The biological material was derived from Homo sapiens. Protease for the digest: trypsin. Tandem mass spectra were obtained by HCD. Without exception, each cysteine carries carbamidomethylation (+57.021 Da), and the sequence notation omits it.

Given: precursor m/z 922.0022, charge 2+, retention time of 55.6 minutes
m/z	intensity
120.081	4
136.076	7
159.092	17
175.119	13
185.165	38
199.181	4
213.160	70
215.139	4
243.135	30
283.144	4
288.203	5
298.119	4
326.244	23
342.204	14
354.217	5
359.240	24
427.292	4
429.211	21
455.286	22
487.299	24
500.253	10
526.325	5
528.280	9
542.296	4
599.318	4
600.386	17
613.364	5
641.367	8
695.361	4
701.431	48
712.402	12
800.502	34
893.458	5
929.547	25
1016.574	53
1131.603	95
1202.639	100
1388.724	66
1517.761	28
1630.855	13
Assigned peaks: 1202.639 is y11, 1131.603 is y10, 213.160 is b2, 1388.724 is y12, 1016.574 is y9, 701.431 is y6, 185.165 is a2, 800.502 is y7, 243.135 is int(LE), 1517.761 is y13, 929.547 is y8, 487.299 is y4, 359.240 is y3, 326.244 is b3, 455.286 is b4, 429.211 is int(LEW), 159.092 is imm. W, 600.386 is y5, 342.204 is int(VLE), 175.119 is y1, 1630.855 is y14, 712.402 is b6, 500.253 is int(LEWA), 528.280 is int(VLEW), 641.367 is b5, 288.203 is y2, 427.292 is a4, 215.139 is int(TL)
Peptide candidates:
  LVLEWADSEVTLQALR (very high, 99%)
Formula: C83H135N21O26
Calculated mass: 1841.9887 Da
Precursor mass error: +0.6 ppm
Explained intensity: 94%
Source protein: Probable RNA-binding protein 19 (RBM19, Q9Y4C8)
Protein positions: 905-920
Taxon: Homo sapiens